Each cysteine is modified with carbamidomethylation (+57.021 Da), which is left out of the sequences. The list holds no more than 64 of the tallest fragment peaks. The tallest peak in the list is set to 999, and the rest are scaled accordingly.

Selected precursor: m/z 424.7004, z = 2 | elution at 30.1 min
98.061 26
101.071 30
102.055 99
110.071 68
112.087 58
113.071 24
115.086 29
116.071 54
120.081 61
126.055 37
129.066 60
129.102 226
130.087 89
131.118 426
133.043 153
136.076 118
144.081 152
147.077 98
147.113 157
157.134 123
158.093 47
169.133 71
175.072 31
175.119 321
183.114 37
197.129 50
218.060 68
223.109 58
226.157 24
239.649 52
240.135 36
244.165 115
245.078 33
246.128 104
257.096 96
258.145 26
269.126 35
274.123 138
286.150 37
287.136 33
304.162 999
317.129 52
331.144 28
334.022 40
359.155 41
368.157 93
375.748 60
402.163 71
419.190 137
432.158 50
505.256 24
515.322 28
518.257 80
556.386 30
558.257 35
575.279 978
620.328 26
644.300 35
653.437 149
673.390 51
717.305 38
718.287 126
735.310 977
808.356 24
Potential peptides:
1) ICGVDER	0.99
PTMs: only the fixed ones
Elemental formula: C33H57N11O13S
Calculated mass: 847.3858 Da
Error: +0.5 ppm
Backbone bonds with an ion: 6 of 6
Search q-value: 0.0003
Measured neutral mass: 847.386 Da
Ions assigned: 304.162 is y2 | 575.279 is y5 | 735.310 is y6 | 175.119 is y1 | 133.043 is imm. C(cam) | 274.123 is b2 | 419.190 is y3 | 718.287 is y6-NH3 | 246.128 is a2 | 102.055 is imm. E | 368.157 is y6(2+) | 518.257 is y4 | 402.163 is y3-NH3 | 218.060 is internal CG | 112.087 is imm. R-NH3 | 317.129 is internal CGV | 432.158 is internal CGVD | 158.093 is y1-NH3 | 359.155 is y6-H2O(2+) | 717.305 is y6-H2O | 286.150 is y2-H2O | 558.257 is y5-NH3 | 245.078 is internal DE | 287.136 is y2-NH3 | 331.144 is b3

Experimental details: The analysed material came from Bombyx mori. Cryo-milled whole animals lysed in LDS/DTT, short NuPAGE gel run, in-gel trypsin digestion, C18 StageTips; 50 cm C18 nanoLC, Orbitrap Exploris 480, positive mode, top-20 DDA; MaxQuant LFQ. Experimental condition: material: whole animal; time: egg, freshly laid (white); stage: egg. Proteolytic enzyme: trypsin. The fragmentation method was HCD, and the measurements were made on Orbitrap Exploris 480.